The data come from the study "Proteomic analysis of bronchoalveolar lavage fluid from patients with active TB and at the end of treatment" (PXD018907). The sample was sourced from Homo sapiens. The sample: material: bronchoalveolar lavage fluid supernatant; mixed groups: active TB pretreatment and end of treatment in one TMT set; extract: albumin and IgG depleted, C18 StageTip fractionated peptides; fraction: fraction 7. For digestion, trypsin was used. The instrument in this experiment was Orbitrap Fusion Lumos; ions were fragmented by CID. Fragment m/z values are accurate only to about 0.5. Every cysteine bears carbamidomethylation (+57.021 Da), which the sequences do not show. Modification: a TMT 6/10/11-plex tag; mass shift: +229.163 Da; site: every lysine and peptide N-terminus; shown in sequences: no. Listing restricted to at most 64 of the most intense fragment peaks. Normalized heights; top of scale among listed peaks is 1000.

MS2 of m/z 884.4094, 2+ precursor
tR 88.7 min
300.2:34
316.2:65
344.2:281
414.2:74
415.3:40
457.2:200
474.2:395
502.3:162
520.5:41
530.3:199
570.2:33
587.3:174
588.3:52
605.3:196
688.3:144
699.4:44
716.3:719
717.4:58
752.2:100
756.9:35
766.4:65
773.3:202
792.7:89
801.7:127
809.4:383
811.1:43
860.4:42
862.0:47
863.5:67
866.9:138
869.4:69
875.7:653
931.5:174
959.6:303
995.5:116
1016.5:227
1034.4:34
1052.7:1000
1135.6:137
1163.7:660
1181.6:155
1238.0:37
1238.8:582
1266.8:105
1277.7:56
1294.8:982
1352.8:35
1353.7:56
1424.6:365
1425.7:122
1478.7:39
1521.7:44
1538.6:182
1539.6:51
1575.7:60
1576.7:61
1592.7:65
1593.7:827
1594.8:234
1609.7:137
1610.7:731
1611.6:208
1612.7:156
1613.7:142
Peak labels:
y9 1052.7
b9 1294.8
b12 1593.7
b4 716.3
b8 1163.7
prec-H2O²⁺ 875.7
y11 1238.8
y4 474.2
y7 809.4
y12 1424.6
b6 959.6
b1 344.2
b12 isotope 1594.8
b7 1016.5
b5 773.3
y4-NH3 457.2
b2 530.3
y5 605.3
b3 587.3
a6 931.5
a2 502.3
y10 1181.6
a4 688.3
a8 1135.6
y12 isotope 1425.7
y8 995.5
y6 752.2
a1 316.2
b12-H2O 1575.7
b4 isotope 717.4
b9-NH3 1277.7
b4-NH3 699.4
b11 1478.7
y9-H2O 1034.4
b3-NH3 570.2
Rank 1: NWGEGWGFMPSDR [99%]
Elemental formula: C77[13C]4H111N20[15N]O22S; Mass error: +0.3 ppm; Explained intensity: 77%; Backbone bonds with an ion: 11 of 12; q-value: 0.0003; Neutral mass: 1766.804 Da; Residues the ladder does not order: P10-S11